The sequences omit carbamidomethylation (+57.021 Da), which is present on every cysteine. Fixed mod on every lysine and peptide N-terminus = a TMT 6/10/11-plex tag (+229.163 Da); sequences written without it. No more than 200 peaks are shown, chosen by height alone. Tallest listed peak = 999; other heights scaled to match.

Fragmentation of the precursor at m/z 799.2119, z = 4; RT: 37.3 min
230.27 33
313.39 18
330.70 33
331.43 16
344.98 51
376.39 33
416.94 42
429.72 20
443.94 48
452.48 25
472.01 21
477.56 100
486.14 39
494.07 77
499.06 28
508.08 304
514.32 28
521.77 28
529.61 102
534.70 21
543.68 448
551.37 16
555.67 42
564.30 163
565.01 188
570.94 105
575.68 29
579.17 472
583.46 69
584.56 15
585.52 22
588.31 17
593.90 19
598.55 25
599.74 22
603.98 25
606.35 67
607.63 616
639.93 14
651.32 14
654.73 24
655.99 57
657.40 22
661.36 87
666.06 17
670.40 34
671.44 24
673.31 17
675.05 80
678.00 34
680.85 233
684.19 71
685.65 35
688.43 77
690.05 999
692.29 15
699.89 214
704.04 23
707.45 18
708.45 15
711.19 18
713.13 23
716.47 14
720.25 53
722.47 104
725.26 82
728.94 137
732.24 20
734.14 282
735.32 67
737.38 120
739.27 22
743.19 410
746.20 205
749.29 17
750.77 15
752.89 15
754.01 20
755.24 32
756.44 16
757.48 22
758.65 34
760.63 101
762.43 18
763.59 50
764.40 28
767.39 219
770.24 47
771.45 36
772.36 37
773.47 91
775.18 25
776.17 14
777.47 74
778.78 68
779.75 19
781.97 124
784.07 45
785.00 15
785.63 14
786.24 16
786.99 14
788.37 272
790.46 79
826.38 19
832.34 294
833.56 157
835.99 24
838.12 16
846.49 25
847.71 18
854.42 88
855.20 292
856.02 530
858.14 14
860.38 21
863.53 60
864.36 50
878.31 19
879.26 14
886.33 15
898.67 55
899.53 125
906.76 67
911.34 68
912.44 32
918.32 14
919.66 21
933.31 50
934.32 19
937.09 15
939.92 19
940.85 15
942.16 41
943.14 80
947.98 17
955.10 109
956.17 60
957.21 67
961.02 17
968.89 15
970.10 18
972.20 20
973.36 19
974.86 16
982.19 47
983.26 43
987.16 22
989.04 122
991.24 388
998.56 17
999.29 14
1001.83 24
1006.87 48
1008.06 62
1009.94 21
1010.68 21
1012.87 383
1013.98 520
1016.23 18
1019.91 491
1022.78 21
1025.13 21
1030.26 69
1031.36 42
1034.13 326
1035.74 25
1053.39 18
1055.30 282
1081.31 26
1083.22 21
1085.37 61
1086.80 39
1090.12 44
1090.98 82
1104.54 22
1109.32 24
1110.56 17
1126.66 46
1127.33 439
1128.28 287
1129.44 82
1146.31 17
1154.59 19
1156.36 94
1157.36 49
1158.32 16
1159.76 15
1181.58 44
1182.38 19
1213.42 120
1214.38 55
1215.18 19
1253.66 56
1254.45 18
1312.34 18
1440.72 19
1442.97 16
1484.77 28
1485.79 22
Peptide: TKPTQAAGPSSPQKPPTPEETK
Posterior probability: 99%
PTMs: only the fixed ones
Monoisotopic mass: 3192.8166 Da
Explained intensity: 45%
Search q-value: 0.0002
Taxon: Homo sapiens
Measured neutral mass: 3192.818 Da
Order not shown by the fragments: T1-K2, P3-Q5, P9-S10, P12-K14, P16-T17, P18-E19
Labelled peaks:
- 376.39: y1
- 477.56: y2
- 606.35: y3
- 832.34: y5
- 1127.33: y8
- 564.30: y8²⁺
- 570.94: y11³⁺
- 991.24: y14²⁺
- 661.36: y14³⁺
- 1019.91: y15²⁺
- 1055.30: y16²⁺
- 1090.98: y17²⁺
- 688.43: b2
- 508.08: b5²⁺
- 543.68: b6²⁺
- 579.17: b7²⁺
- 607.63: b8²⁺
- 699.89: b10²⁺
- 743.19: b11²⁺
- 1034.13: b14²⁺
- 690.05: b14³⁺
- 722.47: b15³⁺
- 788.37: b17³⁺
- 767.39: b3-H2O
- 1128.28: y8+i

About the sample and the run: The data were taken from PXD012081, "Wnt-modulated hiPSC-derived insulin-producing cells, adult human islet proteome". The biological material was derived from Homo sapiens. Recorded for this sample: run type: fraction series; material: hiPSC-derived pancreatic endocrine cells and adult pancreatic islets (mixed in TMT pool); extract: basic pH reversed-phase peptide fraction. Cleaved with trypsin. For these measurements the instrument was Orbitrap Fusion and fragmentation was done by CID. Fragment m/z values are accurate only to about 0.5.